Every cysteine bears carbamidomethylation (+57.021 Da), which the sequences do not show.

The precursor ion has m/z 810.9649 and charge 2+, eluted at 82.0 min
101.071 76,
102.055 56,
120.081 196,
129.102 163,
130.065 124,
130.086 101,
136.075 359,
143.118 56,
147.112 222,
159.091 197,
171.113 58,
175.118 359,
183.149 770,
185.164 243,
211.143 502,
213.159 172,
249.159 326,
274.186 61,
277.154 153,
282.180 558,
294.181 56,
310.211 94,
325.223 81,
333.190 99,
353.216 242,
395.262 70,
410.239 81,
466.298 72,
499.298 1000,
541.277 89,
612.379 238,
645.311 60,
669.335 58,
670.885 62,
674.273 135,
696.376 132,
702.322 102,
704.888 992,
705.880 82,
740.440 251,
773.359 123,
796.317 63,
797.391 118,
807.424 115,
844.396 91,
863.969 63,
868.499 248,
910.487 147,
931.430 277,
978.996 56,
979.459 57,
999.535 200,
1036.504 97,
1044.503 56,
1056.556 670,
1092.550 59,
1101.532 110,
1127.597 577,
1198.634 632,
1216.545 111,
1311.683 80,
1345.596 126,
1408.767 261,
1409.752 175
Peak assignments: y1 +R (175.118), y2 +V (274.186), y4 +PQ (499.298), y5 +L (612.379), y6 +Q (740.440), y7 +Q (868.499), y8 +M (999.535), y9 +G (1056.556), y10 +A (1127.597), y11 +A (1198.634), y13 +PI (1408.767), y13++ (704.888), b2 +LV (213.159), b3 +P (310.211), y13-NH3++ (696.376), a2 (185.164), internal PI-CO (183.149), internal PI (211.143), internal PIA (282.180), internal PIAA (353.216), internal PIAAG (410.239), internal PIAAGM (541.277), immonium Q (101.071)
Best match: LVPIAAGMQQLPQVR, very strong
PTMs: none
Theoretical neutral mass: 1619.9181 Da
Mass error: -1.8 ppm
Matched intensity: 64%
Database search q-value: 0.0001
Protein match: Trafficking protein particle complex subunit 11 (AXG93_163s1320, A0A176VC64)
Residues: 1149-1163
Measured neutral mass: 1619.915 Da
Residues whose order the peaks leave open: L1-V2, P12-Q13

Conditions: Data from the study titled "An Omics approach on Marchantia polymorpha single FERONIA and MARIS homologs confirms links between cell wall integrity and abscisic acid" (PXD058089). The sample comes from Marchantia polymorpha. Recorded for this sample: run type: fraction series; material: thallus with rhizoids; pooled conditions: Tak-1, Tak-2, Mpfer-1, Mpmri-1; extract: strong cation exchange fractionation; fraction: SCX fraction 7. The protease here was trypsin. The instrument was Q Exactive Plus, and the fragmentation method was HCD.